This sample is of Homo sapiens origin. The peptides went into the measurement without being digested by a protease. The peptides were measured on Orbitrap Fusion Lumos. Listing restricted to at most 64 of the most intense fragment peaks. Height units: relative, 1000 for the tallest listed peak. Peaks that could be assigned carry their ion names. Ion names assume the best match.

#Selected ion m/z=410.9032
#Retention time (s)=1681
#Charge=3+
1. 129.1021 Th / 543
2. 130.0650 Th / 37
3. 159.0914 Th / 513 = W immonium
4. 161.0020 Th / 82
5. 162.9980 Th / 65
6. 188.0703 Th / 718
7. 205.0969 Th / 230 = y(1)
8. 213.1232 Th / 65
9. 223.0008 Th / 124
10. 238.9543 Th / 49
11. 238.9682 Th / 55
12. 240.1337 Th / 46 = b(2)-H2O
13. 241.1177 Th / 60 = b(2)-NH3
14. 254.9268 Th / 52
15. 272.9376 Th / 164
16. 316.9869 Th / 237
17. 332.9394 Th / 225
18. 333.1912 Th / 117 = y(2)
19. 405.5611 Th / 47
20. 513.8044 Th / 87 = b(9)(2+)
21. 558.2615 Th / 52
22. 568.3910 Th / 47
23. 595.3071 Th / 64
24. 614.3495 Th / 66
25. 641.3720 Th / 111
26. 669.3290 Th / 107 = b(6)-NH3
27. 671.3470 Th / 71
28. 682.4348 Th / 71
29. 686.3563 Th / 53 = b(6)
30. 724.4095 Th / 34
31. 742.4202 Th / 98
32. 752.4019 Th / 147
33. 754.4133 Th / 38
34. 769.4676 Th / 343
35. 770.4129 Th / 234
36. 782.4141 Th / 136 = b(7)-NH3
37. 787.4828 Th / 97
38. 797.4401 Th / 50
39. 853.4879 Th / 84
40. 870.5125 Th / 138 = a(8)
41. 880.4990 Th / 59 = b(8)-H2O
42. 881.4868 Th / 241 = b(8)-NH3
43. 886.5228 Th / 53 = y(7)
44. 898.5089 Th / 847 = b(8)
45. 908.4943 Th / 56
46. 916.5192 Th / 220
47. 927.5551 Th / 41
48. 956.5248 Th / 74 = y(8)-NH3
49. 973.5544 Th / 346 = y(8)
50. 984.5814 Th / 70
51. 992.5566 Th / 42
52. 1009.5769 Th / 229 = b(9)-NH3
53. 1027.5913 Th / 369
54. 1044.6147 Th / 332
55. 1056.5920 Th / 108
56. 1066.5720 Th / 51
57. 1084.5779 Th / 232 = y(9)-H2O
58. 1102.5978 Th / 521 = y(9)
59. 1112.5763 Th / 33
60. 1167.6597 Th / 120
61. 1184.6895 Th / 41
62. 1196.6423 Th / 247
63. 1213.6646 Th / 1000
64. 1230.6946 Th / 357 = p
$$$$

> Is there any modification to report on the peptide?
No reportable modification.

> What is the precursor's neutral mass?
M = (m/z − 1.00728) × 3 = 1229.688 Da.

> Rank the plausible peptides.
{"KESNARIVKW": "99%"}

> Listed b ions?
b6, b8 and b9.